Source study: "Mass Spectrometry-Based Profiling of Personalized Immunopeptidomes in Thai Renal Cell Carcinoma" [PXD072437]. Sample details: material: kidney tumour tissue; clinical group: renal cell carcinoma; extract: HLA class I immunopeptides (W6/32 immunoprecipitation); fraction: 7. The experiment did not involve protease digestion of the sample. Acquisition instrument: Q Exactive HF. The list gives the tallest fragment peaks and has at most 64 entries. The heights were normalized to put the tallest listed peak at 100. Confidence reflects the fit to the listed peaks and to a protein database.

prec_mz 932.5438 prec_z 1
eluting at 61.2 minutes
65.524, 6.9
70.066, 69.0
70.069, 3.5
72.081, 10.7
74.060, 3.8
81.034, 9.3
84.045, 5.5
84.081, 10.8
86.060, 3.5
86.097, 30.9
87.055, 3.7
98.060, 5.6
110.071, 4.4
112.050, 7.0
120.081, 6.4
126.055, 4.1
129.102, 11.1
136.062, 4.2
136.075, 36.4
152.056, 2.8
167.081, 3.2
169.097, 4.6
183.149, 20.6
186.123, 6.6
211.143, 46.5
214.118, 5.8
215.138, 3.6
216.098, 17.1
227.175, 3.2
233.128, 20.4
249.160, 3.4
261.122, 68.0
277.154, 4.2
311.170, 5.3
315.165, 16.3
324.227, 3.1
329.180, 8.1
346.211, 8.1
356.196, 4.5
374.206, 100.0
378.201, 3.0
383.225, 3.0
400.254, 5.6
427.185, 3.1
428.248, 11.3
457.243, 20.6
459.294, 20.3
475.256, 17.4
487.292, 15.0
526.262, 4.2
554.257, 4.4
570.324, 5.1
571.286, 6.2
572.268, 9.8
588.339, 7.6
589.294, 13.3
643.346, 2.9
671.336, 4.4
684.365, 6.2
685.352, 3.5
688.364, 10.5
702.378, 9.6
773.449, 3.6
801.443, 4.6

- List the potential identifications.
  #1 IPYITNVL - 98%

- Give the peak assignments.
  70.07  immonium P
72.08  immonium V
74.06  immonium T
86.10  immonium L/I
87.06  immonium N
136.08  immonium Y
183.15  a2
186.12  internal NV-CO
211.14  b2
214.12  internal NV
215.14  internal IT
216.10  internal TN
233.13  internal PY-CO
249.16  internal YI-CO
261.12  internal PY
277.15  internal YI
311.17  internal ITN-H2O
315.17  internal TNV
329.18  internal ITN
346.21  a3
374.21  b3
378.20  internal YIT
428.25  y4-H2O
459.29  a4
475.26  internal PYIT
487.29  b4
570.32  b5-H2O
588.34  b5
589.29  internal PYITN
684.37  b6-H2O
685.35  b6-NH3
688.36  internal PYITNV
702.38  b6
773.45  a7
801.44  b7